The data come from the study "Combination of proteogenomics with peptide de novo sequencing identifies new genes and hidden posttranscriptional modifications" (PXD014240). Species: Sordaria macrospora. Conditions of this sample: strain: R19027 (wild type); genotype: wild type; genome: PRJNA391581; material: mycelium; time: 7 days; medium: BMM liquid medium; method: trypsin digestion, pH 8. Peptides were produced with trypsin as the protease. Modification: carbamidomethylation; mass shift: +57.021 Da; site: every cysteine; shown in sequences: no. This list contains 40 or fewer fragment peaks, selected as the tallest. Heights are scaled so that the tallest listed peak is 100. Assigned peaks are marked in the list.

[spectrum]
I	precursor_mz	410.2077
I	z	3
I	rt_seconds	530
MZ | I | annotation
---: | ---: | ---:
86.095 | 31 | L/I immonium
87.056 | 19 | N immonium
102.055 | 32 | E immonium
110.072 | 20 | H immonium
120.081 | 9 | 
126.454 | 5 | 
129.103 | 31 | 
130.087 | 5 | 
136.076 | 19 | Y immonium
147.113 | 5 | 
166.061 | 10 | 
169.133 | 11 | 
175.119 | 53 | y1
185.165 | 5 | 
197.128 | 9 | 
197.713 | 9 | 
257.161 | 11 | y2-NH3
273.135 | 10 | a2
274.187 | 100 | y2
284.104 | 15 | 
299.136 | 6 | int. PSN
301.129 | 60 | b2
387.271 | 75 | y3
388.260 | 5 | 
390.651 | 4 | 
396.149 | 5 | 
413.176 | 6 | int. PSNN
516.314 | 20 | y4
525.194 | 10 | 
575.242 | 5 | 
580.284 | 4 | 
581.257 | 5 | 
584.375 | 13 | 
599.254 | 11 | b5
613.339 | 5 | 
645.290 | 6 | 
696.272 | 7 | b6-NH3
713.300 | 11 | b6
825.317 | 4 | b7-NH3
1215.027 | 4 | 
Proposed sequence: YHPSNNELVR (confidence 99%)
Mods: none; Elemental formula: C53H81N17O17; Monoisotopic mass: 1227.5996 Da; Mass error: +1.3 ppm; Intensity explained: 73%; Backbone bonds with an ion: 6 of 9; Protein: 40S ribosomal protein S8 (SMACR_06264, A0A8S8ZEW7); Location: 83-92; Organism: Sordaria macrospora; Neutral mass: 1227.601 Da; Residues the ladder does not order: Y1-H2, P3-N5